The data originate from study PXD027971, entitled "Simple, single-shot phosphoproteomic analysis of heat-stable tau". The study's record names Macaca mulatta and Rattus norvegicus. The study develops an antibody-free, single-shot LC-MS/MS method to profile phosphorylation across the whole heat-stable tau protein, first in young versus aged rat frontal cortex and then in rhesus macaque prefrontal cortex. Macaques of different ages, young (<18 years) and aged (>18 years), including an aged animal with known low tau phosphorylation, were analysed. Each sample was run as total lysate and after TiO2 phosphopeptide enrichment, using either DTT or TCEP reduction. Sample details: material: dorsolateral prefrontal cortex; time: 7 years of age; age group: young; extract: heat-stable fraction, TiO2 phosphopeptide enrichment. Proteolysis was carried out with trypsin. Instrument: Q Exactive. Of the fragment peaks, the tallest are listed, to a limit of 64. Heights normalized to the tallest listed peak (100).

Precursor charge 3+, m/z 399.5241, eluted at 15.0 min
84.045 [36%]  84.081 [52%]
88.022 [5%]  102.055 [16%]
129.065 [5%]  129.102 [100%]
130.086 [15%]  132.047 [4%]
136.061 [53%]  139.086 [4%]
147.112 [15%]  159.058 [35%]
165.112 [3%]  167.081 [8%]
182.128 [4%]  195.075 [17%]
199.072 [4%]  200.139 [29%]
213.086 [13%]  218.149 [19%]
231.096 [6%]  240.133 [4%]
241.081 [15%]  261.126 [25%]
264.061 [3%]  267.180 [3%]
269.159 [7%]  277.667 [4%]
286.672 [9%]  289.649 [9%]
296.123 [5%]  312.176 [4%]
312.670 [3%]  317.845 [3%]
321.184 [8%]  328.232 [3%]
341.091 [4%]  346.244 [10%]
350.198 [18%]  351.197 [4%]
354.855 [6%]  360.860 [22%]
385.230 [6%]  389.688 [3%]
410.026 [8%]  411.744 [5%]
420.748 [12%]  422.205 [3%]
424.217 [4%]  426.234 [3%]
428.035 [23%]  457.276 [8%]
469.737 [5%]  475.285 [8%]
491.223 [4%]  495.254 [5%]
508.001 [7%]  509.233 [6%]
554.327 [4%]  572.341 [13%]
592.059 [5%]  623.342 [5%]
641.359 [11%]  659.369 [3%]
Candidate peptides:
1. EEAKS(ph)PEKAK 99%
Mods: phosphorylation on S5 | Molecular formula: C47H82N13O21P | Precursor error: +1.6 ppm | Observed mass: 1195.550 Da | Order not shown by the fragments: A3-S5
Peak assignments: 129.102 y1-H2O | 84.081 immonium K-NH3 | 84.045 immonium E-H2O | 200.139 y2-H2O | 218.149 y2 | 102.055 a1 | 147.112 y1 | 241.081 b2-H2O | 130.086 y1-NH3 | 572.341 y5 | 420.748 y8-H3PO4++ | 641.359 y6-H3PO4 | 346.244 y3 | 286.672 y5++ | 321.184 y6-H3PO4++ | 457.276 y4-H2O | 475.285 y4 | 231.096 a2 | 385.230 y7-H3PO4++ | 469.737 y8++ | 277.667 y5-H2O++ | 554.327 y5-H2O | 426.234 internal-PEKA | 165.112 y3-NH3++ | 328.232 y3-H2O